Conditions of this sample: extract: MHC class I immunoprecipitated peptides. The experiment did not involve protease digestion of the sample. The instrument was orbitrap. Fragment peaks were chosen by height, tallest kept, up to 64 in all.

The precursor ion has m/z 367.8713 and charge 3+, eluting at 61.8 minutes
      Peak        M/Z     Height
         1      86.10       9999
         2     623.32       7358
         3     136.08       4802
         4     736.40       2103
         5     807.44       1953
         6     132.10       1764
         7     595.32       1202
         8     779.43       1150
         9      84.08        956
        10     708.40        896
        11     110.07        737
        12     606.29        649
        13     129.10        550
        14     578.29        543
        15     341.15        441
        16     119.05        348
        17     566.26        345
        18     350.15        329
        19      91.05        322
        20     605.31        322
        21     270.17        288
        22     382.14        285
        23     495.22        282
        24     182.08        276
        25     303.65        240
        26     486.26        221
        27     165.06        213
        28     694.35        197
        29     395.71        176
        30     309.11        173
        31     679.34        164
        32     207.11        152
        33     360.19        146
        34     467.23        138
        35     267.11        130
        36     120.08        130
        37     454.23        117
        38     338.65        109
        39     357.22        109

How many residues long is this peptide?
Length: 9 residues.

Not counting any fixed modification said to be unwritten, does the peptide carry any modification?
Modifications to report: none.

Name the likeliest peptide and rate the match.
1. KLDEHIAYL - 99%

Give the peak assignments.
86.10 [Imm-L/I], 623.32 [b5], 136.08 [Imm-Y], 736.40 [b6], 807.44 [b7], 132.10 [y1], 595.32 [a5], 84.08 [Imm-K-NH3], 708.40 [a6], 110.07 [Imm-H], 606.29 [b5-NH3], 605.31 [b5-H2O], 382.14 [internal DEH], 495.22 [internal LDEH], 303.65 [b5-NH3++], 486.26 [b4], 395.71 [b7-NH3++], 360.19 [b6-NH3++], 267.11 [internal EH], 357.22 [b3]